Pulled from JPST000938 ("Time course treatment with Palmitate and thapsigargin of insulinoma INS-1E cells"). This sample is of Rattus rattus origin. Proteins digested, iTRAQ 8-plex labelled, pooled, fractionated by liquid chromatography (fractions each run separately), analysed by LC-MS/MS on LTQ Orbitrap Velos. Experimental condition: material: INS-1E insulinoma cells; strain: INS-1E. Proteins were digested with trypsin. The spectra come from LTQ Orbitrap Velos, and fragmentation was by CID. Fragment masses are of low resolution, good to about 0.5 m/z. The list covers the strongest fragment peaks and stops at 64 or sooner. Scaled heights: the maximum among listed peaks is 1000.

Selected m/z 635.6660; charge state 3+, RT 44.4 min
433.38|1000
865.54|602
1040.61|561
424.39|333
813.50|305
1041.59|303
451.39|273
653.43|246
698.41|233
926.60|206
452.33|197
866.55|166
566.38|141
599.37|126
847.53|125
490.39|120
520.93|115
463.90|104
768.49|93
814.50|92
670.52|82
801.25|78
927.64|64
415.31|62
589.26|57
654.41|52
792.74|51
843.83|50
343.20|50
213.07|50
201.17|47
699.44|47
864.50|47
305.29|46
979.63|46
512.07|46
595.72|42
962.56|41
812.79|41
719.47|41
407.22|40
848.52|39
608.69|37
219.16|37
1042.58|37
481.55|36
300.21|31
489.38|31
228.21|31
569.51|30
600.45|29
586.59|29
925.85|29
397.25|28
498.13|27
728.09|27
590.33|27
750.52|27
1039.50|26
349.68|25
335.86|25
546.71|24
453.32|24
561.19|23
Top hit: [+304.2054]-M[+15.9949]FVDLNPDSDK[+304.2054] 99%
PTMs: an iTRAQ 8-plex tag on the N-terminus, oxidation on M1 and an iTRAQ 8-plex tag on K11
Formula: C69[13C]14H133N19[15N]2O27S
Theoretical neutral mass: 1903.9811 Da
Precursor mass error: -2.6 ppm
Neutral mass: 1903.976 Da
Annotation:
y1 +K[+304.2054] 451.39
y2 +D 566.38
y3 +S 653.43
y4 +D 768.49
y5 +P 865.54
y6 +N 979.63
y6^2 490.39
b2 +[+304.2054]-M[+15.9949]F 599.37
b3 +V 698.41
b4 +D 813.50
b5 +L 926.60
b5^2 463.90
b6 +N 1040.61
b6^2 520.93
b7^2 +P 569.51
y4-H2O 750.52
y5-H2O 847.53
y6-NH3 962.56
a1 424.39
y5^2 or y1-H2O 433.38
b9^2 or a3 670.52
b2 M+1 600.45
y3 M+1 654.41
b3 M+1 699.44
b4 M+1 814.50
y5 M+1 866.55
b5 M+1 927.64
b6 M+1 1041.59